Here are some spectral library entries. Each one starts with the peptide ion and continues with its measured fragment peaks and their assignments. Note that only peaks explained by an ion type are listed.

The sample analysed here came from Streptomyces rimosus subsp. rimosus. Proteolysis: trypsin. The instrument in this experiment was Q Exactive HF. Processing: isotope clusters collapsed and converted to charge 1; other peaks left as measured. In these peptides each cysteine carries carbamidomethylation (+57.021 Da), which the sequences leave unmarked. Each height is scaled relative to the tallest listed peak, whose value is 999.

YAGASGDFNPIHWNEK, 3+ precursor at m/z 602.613
129.066 59 int. AG
129.103 177 y(1)-H2O
130.087 70 y(1)-NH3
136.076 999 Y immonium
147.113 124 y(1)
207.113 447 a(2)
235.109 179 b(2)
260.088 80 int. SGD
292.130 139 b(3)
373.172 50 y(3)-NH3
390.200 105 y(3)
576.280 178 y(4)
713.339 250 y(5)
777.366 63 y(14)-H2O++
923.475 429 y(7)
1037.520 103 y(8)
1356.642 57 y(11)
1443.673 84 y(12)
Probability: 0.99

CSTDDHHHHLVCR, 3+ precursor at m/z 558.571
133.042 438 a(1)
175.119 496 y(1)
220.075 367 a(2)
247.130 131 int. HH-CO
248.068 88 b(2)
275.125 280 int. HH
342.685 422 y(5)++
411.217 207 y(6)++
434.219 235 y(3)
479.745 251 y(7)++
547.304 456 y(4)
605.789 198 y(9)++
684.364 999 y(5)
713.827 237 y(11)++
821.423 713 y(6)
958.485 196 y(7)
1095.544 339 y(8)
1513.689 395 y(12)
Probability: 0.99

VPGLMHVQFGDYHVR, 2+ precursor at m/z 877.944
155.081 66 int. PG
169.134 92 a(2)
175.120 281 y(1)
197.129 77 b(2)
209.140 87 int. HV-CO
237.135 123 int. HV
254.150 115 b(3)
268.166 233 int. PGL
274.187 67 y(2)
339.240 140 a(4)
367.233 114 b(4)
399.206 147 int. PGLM
498.276 95 b(5)
536.266 175 int. PGLMH
574.312 577 y(4)
607.340 183 a(6)
635.335 410 b(6)
706.407 88 a(7)
734.404 179 b(7)
746.361 275 y(6)
751.369 73 y(12)++
893.428 314 y(7)
1003.479 92 y(8)-H2O
1004.467 159 y(8)-NH3
1021.488 900 y(8)
1120.556 725 y(9)
1257.615 999 y(10)
1388.660 337 y(11)
1558.764 452 y(13)
1638.795 100 y(14)-NH3
1655.814 918 y(14)
Probability: 0.99

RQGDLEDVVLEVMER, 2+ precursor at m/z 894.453
157.109 11 y(1)-H2O
175.119 53 y(1)
440.190 13 b(4)-NH3
457.217 58 b(4)
534.273 21 y(4)
814.370 43 b(7)
913.441 10 b(8)
974.538 46 y(8)
1012.513 31 b(9)
1089.564 11 y(9)
1254.634 25 b(11)
1331.685 59 y(11)
1613.798 31 b(14)
1631.805 14 y(14)
1787.899 999 p
Probability: 0.99